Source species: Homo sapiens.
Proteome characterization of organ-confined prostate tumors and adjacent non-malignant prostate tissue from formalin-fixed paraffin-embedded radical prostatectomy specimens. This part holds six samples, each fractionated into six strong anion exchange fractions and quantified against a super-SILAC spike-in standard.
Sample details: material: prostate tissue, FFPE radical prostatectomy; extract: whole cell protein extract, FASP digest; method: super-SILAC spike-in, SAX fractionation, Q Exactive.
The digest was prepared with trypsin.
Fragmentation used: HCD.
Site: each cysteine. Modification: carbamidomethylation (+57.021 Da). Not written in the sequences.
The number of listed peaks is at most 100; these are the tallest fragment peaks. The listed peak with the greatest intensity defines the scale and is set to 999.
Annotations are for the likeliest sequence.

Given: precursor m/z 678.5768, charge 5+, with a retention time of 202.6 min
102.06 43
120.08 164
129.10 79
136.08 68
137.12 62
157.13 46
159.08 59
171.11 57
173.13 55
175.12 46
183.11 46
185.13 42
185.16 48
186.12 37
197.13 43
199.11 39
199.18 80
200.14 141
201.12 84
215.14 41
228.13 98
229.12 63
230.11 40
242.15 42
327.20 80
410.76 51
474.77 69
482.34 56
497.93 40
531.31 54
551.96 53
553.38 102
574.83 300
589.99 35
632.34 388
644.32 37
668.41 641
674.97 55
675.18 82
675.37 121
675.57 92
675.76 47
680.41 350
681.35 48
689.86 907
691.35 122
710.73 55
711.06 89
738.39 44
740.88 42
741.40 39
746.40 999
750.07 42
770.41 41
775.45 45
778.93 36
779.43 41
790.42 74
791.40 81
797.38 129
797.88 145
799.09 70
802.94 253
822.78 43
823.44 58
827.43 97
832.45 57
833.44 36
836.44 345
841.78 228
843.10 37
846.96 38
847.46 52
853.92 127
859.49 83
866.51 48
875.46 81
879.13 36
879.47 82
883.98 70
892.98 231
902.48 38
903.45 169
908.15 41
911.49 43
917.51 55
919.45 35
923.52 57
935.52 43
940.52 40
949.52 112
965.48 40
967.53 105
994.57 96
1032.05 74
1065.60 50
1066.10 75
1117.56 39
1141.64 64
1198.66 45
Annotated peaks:
y1: 175.12
y8^2: 474.77
y9^2: 531.31
y10^2: 574.83
y11^2: 632.34
y12^2: 689.86
y13^2: 746.40
y13^3: 497.93
y14^2: 802.94
y15^2: 859.49
y17^2: 967.53
y18^2: 1032.05
y20^3: 750.07
y21^3: 799.09
y22^3: 822.78
y23^3: 841.78
y24^3: 875.46
b4: 482.34
b5: 553.38
b6: 668.41
b8: 866.51
b9: 923.52
b10: 994.57
b11: 1141.64
b12: 1198.66
b15^2: 778.93
b16^2: 836.44
b17^2: 892.98
b18^2: 949.52
b24^3: 847.46
y7-NH3: 832.45
y12-NH3^2: 681.35
b2-NH3^2: 120.08
b15-NH3^2: 770.41
b16-H2O^2: 827.43
b17-H2O^2: 883.98
b18-H2O^2: 940.52
prec-H2O^5: 674.97
int(LA-CO): 157.13
int(TG): 159.08
int(PT-CO): 171.11
int(SL-CO): 173.13
int(SL-H2O): 183.11
int(LA): 185.13
int(GK): 186.12
int(PT): 199.11
int(SL): 201.12
int(DL): 229.12
int(TGA): 230.11
immonium E: 102.06
prec-H2O^5 iso1: 675.18
b15^2 iso1: 779.43
ID: VRLLADPTGAFGKETDLLLDDSLVSIFGNRR (99%)
Mods: none
Precursor mass error: +9.6 ppm
Explained intensity: 67%
Backbone bonds with an ion: 22 of 30
Protein: Peroxiredoxin-5, mitochondrial (PRDX5, P30044)
Position in protein: 147-177
Observed mass: 3387.848 Da
Residues the ladder does not order: V1-L4, S25-R30